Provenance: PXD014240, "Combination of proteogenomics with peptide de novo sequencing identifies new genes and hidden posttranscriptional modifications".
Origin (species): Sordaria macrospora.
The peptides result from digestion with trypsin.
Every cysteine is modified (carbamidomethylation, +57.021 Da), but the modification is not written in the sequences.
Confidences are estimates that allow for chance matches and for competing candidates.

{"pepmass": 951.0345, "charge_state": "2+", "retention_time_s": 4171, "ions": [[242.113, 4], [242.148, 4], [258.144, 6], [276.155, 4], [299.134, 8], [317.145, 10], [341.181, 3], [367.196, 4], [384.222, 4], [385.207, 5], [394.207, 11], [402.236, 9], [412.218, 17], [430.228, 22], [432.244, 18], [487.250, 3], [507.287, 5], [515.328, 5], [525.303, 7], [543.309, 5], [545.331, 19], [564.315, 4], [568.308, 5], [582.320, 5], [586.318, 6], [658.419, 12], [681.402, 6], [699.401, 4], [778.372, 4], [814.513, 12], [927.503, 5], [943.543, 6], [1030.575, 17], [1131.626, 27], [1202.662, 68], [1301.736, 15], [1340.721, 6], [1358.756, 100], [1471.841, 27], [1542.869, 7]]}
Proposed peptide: LGSTAIGVATSEGVILGVEK (0.99)
Formula: C83H145N21O29
Calculated mass: 1900.0517 Da
Cleavages seen: 14 of 19
Protein: Proteasome subunit alpha type (SMACR_01694, A0A8S9A458)
Protein positions: 33-52
Organism: Sordaria macrospora
Neutral mass: 1900.054 Da
Residues whose order the peaks leave open: L1-S3, G13-V14, G17-V18, E19-K20
Interpreted peaks:
  242.148 int. AIG
  258.144 b3
  276.155 y2
  317.145 int. GSTA
  341.181 b4-H2O
  402.236 a5
  412.218 b5-H2O
  430.228 b5
  432.244 y4
  525.303 b6-H2O
  543.309 b6
  545.331 y5
  582.320 b7-H2O
  658.419 y6
  699.401 b8
  814.513 y8
  943.543 y9
  1030.575 y10
  1131.626 y11
  1202.662 y12
  1301.736 y13
  1340.721 y14-H2O
  1358.756 y14
  1471.841 y15
  1542.869 y16